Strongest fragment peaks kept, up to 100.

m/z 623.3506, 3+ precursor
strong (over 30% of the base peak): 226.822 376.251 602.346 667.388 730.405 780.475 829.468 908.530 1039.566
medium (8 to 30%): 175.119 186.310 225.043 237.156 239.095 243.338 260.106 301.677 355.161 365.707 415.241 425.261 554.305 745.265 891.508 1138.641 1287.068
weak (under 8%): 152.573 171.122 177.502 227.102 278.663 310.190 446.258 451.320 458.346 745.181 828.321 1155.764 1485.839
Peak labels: y1 +R 175.119 | y3 +HL 425.261 | y4 +E 554.305 | y5 +I 667.388 | y6 +L 780.475 | y7 +Q 908.530 | y8 +M 1039.566 | y9 +V 1138.641 | b1 +[TMTpro]-A 376.251 | b3 +PE 602.346 | b4 +Q 730.405 | b5 +V 829.468 | y7-17 891.508 | y7-17(2+) 446.258 | PE internal 227.102 | MQ internal 260.106 | PEQ internal 355.161
Interpretation: [TMTpro]-APEQVMQLIEHLR
How sure: firm, 99%
Modified residues: a TMTpro tag on the N-terminus | Chemical formula: C76[13C]7H139N21[15N]2O23S | Monoisotopic mass: 1867.0310 Da | Intensity explained: 65% | Cleavages seen: 10 of 12 | Measured neutral mass: 1867.030 Da

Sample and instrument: Digestion of the proteins employed trypsin. Which instrument? Orbitrap Fusion Lumos.